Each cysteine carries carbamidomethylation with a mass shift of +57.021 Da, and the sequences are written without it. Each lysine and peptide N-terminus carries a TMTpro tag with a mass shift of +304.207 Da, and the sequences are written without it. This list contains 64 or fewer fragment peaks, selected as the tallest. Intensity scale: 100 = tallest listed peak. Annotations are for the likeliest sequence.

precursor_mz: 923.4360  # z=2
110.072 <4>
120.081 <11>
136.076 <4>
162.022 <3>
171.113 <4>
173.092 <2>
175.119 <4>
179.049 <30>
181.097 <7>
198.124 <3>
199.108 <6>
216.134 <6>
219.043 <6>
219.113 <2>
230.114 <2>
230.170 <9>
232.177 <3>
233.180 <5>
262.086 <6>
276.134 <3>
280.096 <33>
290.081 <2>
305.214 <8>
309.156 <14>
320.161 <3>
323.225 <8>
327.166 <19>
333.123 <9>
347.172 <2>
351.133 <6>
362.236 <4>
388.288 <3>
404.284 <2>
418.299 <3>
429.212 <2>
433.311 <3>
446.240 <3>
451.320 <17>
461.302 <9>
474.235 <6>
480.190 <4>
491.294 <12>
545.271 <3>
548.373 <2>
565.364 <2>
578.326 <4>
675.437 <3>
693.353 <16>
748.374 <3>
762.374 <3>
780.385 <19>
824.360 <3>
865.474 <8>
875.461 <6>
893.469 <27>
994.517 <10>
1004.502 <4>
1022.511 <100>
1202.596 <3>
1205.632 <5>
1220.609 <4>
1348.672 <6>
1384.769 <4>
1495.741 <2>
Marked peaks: b6 = 1022.511, y2 = 280.096, y1 = 179.049, b5 = 893.469, internal PTQ = 327.166, b4 = 780.385, b3 = 693.353, internal PTQ-H2O = 309.156, b1 = 491.294, imm(F) = 120.081, a6 = 994.517, y3-H2O = 333.123, tag ion = 305.214, a5 = 865.474, internal PT-H2O = 181.097, y2-H2O = 262.086, b9 = 1348.672, b5-H2O = 875.461, internal PTQF = 474.235, internal PT = 199.108, y3 = 351.133, b6-H2O = 1004.502, y4-H2O = 480.190, internal PT-CO = 171.113, b2 = 578.326, b8 = 1220.609, internal PTQFA = 545.271, internal FAT = 320.161, internal QF = 276.134, b4-H2O = 762.374, y7 = 824.360, b8-H2O = 1202.596, internal FA = 219.113, internal TQ = 230.114, internal AT = 173.092, internal QFA = 347.172, b10 = 1495.741
Rank 1: WSDSLEPTQFATC (0.99)
Modified residues: only the fixed ones; Elemental formula: C75[13C]7H121N17[15N]2O27S; Calculated monoisotopic mass: 1844.8576 Da; Precursor error: -0.1 ppm; Share of listed intensity explained: 77%; Source protein: PDZ and LIM domain protein 5-like (LOC103062788, A0A9F2WB60); Residues: 240-252; Organism: Python bivittatus; Precursor neutral mass: 1844.857 Da; Termini: one end was not made by the enzyme; Order not shown by the fragments: P7-T8

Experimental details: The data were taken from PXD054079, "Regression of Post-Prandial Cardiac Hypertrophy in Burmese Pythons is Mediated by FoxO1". The biological material was derived from Python bivittatus. The sample: material: heart ventricle tissue; mixed: pooled feeding timepoints (TMT multiplex). The enzyme used for digestion was trypsin. Instrument used: Q Exactive HF-X. Processing: isotope clusters collapsed and converted to charge 1; other peaks left as measured.